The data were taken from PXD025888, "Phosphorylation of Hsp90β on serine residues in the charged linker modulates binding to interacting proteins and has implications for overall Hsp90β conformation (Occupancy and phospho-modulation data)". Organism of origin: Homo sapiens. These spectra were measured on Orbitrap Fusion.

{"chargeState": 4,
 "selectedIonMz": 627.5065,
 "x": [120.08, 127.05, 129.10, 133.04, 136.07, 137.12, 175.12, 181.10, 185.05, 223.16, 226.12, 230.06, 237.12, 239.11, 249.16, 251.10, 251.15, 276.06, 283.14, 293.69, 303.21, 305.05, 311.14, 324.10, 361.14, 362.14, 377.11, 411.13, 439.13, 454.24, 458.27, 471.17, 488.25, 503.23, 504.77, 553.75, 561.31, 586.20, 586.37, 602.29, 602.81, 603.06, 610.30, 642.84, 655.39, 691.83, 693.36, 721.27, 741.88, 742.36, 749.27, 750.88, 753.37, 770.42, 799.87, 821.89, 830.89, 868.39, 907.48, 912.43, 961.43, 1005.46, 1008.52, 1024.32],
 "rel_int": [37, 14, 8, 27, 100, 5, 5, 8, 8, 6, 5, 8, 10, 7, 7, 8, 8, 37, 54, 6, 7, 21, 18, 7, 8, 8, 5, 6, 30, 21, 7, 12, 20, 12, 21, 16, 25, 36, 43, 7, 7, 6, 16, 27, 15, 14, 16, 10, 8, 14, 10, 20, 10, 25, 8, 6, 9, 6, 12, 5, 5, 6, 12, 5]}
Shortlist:
1. FYC[Carbamidomethyl]DYC[Carbamidomethyl]DTYLTHDS[Phospho]PSVRK (99%)
Modified residues: carbamidomethylation on C3, carbamidomethylation on C6 and phosphorylation on S14 | Theoretical neutral mass: 2505.9971 Da | Explained intensity: 80% | Bonds covered: 14 of 18 | Protein's organism: Homo sapiens | Residues the ladder does not order: F1-Y2, P15-V17, R18-K19
Fragment ions: 136.07: immonium Y, 283.14: a_2+, 586.37: y_5+, 120.08: immonium F, 276.06: int C[Carbamidomethyl]D, 586.20: b_4+, 439.13: int YC[Carbamidomethyl]D, 133.04: immonium C(cam), 642.84: y_11-H3PO4++, 561.31: y_10-H3PO4++, 770.42: y_7-H3PO4+, 454.24: y_8-H3PO4++, 504.77: y_9-H3PO4++, 750.88: y_13-H3PO4++, 311.14: b_2+, 610.30: y_10++, 553.75: y_9++, 693.36: y_12-H3PO4++, 655.39: y_6-H3PO4+, 691.83: y_11++, 742.36: y_12++, 471.17: b_3+, 907.48: y_8-H3PO4+, 1008.52: y_9-H3PO4+, 503.23: y_8++, 721.27: a_5+, 749.27: b_5+, 753.37: y_6+, 830.89: y_14-H3PO4++, 129.10: y_1-H2O+, 799.87: y_13++, 303.21: y_2+, 324.10: int YC[Carbamidomethyl], 239.11: int TH, 868.39: y_7+, 293.69: y_5++, 1005.46: y_8+, 377.11: int C[Carbamidomethyl]DT, 961.43: y_15++, 1024.32: b_7+, 912.43: y_15-H3PO4++